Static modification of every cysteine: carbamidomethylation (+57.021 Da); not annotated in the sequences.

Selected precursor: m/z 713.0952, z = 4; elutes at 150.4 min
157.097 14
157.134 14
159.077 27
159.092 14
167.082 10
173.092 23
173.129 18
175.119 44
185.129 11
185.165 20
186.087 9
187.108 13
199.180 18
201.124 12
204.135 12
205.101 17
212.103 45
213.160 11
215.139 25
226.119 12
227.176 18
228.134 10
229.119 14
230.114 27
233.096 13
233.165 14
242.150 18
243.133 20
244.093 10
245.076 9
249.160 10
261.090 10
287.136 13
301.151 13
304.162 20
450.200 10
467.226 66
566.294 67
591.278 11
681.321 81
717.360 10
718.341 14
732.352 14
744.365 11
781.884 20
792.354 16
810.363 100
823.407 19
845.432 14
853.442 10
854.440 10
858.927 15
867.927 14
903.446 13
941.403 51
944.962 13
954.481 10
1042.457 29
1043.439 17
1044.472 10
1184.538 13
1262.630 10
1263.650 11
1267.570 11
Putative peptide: ASAATGEIKGH(ox)YFNVTAGTM(ox)EDVYER [speculative, 35%]
Measured neutral mass: 2848.352 Da
Marked peaks: 175.119 y1 +R; 304.162 y2 +E; 467.226 y3 +Y; 566.294 y4 +V; 681.321 y5 +D; 810.363 y6 +E; 159.077 b2 +AS; 230.114 b3 +A; 301.151 b4 +A; 732.352 b14 2+; 781.884 b15 2+ +V; 867.927 b17 2+ +TA; 287.136 y2-NH3; 450.200 y3-NH3; 792.354 y6-H2O; 212.103 b3-H2O; 823.407 b16-H2O 2+; 858.927 b17-H2O 2+; 173.092 internal AT; 173.129 internal VT-CO; 201.124 internal VT; 215.139 internal EI-CO; 243.133 internal EI; 245.076 internal ED

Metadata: The protease used was trypsin. These spectra were measured on Q Exactive.